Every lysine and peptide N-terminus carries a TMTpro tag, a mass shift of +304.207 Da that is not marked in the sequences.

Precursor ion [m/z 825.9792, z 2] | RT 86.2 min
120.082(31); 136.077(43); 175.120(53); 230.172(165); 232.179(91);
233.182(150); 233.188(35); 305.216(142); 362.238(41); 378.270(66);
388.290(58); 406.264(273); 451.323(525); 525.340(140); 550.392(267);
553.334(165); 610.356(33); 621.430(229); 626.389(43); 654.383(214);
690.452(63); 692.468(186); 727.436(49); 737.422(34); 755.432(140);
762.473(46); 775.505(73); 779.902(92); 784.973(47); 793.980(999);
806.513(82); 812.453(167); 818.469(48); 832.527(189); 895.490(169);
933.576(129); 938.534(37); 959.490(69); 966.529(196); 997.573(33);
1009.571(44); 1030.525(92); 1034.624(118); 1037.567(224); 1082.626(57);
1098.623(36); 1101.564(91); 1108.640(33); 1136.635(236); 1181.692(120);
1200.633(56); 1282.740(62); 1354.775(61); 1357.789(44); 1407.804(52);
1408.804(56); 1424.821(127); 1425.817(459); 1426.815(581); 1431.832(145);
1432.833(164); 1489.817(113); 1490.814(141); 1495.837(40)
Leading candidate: TFTTGM[Oxidation]AAVK
Conf.: 0.99
Next best: none found
Mods: oxidation on M6 | Explained intensity: 63% | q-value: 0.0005
Assigned peaks: 120.082: imm(F), 305.216: whole tag, 378.270: a1, 406.264: b1, 451.323: y1, 525.340: a2, 550.392: y2, 553.334: b2, 621.430: y3, 626.389: a3, 654.383: b3, 692.468: y4, 727.436: a4, 737.422: b4-H2O, 755.432: b4, 775.505: y5-CH4SO, 793.980: precursor-CH4SO(2+), 812.453: b5, 832.527: y6-CH4SO, 895.490: b6-CH4SO, 933.576: y7-CH4SO, 959.490: b6, 966.529: b7-CH4SO, 997.573: y7, 1030.525: b7, 1034.624: y8-CH4SO, 1037.567: b8-CH4SO, 1098.623: y8, 1101.564: b8, 1136.635: b9-CH4SO, 1181.692: y9-CH4SO, 1200.633: b9

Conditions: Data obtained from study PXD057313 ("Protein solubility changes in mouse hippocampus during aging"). This sample is of Mus musculus origin. The sample: run type: fraction series; material: hippocampus; fraction: 15. Cleavage enzyme: trypsin. Instrument = Orbitrap Exploris 480; fragmentation = HCD.